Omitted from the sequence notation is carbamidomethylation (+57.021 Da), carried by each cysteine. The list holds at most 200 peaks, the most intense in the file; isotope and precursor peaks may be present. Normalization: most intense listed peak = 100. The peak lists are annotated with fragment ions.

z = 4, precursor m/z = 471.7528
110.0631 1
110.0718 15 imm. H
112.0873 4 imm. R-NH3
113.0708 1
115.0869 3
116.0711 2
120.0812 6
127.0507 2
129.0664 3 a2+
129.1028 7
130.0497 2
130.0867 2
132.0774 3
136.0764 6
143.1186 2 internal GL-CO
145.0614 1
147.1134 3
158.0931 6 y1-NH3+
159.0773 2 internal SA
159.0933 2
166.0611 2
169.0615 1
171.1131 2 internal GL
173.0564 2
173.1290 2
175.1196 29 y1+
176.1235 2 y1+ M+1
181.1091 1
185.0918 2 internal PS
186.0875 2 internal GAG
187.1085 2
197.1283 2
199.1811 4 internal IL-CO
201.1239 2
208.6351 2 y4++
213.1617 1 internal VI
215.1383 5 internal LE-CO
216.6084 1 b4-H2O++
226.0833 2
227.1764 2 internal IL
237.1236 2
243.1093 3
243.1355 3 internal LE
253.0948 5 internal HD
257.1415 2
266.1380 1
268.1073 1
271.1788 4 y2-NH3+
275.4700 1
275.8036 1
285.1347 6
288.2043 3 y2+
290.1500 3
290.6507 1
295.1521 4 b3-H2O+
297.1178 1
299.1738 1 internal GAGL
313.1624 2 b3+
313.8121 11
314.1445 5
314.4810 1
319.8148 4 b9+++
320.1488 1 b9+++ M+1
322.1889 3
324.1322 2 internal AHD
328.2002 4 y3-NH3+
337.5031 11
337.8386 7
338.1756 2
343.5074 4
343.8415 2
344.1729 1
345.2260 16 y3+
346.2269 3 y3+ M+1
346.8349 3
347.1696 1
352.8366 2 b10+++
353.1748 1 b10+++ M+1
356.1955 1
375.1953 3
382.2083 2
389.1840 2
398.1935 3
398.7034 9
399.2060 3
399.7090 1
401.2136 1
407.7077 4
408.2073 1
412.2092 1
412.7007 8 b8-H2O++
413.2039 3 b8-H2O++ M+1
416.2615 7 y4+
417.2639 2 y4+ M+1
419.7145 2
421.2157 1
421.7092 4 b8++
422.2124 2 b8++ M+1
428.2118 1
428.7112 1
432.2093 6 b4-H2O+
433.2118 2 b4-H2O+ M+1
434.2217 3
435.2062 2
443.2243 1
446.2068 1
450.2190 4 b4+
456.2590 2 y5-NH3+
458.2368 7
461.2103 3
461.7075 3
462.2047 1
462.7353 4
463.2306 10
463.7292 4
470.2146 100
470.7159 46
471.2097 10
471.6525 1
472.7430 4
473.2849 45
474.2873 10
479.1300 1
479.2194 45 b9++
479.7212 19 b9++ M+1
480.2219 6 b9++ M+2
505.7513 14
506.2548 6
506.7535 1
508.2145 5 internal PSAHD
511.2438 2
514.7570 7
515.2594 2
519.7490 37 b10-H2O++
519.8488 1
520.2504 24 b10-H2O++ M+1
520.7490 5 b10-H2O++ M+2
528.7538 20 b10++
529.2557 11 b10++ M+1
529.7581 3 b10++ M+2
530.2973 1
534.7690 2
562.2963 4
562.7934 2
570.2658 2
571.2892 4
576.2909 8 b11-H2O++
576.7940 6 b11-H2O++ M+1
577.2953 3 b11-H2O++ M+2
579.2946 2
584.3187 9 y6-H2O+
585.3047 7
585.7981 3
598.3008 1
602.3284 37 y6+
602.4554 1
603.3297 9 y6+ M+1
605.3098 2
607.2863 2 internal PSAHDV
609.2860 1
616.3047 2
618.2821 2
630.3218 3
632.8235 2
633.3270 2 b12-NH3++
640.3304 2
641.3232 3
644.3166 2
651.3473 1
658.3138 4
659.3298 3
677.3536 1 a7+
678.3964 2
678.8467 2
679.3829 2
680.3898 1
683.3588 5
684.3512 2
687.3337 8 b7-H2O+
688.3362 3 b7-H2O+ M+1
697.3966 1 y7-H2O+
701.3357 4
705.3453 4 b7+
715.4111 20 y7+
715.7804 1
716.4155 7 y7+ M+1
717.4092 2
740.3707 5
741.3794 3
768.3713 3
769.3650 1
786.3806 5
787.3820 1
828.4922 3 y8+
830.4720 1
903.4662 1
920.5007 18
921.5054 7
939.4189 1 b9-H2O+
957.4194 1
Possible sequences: {"[+42.0106]-GGRHPSAHDVILEGAGLR": "90%"}
Modifications: acetylation on the N-terminus
Chemical formula: C80H130N28O25
Monoisotopic mass: 1882.9762 Da
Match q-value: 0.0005
Protein match: Laminin subunit gamma-2 (LAMC2, Q13753)
Precursor neutral mass: 1882.982 Da
Stretches of unproven order: G1-R3, P5-A7, E13-G14

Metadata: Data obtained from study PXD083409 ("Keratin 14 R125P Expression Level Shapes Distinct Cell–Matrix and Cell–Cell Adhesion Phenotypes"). Sample: Homo sapiens. Sample details: material: integrin adhesion complexes from keratinocytes; time: 72 h culture; extract: DTBP-crosslinked integrin adhesion complex isolation, in-gel trypsin digestion. Proteolysis was carried out with trypsin. MS used: Q Exactive HF.